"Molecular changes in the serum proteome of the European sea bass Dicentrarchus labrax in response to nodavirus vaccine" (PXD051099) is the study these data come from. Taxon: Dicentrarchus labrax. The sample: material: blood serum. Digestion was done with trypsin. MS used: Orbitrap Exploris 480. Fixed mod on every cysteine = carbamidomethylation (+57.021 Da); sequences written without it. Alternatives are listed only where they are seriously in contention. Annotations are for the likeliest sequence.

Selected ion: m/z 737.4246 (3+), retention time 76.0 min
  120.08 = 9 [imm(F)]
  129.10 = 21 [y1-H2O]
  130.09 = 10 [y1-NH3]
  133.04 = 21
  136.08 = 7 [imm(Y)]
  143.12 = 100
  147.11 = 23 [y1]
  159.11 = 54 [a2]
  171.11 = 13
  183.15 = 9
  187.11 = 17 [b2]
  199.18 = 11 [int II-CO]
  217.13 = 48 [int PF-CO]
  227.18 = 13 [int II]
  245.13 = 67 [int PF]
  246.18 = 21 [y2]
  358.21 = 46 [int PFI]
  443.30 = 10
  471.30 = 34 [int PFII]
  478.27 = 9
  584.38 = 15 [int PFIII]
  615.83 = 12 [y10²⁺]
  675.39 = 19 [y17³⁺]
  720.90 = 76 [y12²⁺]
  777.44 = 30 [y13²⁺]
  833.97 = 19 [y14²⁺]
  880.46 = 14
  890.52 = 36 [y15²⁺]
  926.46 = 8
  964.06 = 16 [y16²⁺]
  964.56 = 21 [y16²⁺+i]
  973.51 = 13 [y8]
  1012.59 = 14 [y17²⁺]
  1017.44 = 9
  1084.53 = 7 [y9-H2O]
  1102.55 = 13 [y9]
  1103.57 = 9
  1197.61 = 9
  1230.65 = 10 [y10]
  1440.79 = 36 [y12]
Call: SVPFIIIPIKEGQYHIEVK
Confidence: very strong, 99%
Formula: C106H168N24O27 | Precursor error: +0.4 ppm | Share of listed intensity explained: 77% | Bonds covered: 11 of 18 | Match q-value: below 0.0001 | Species: Dicentrarchus labrax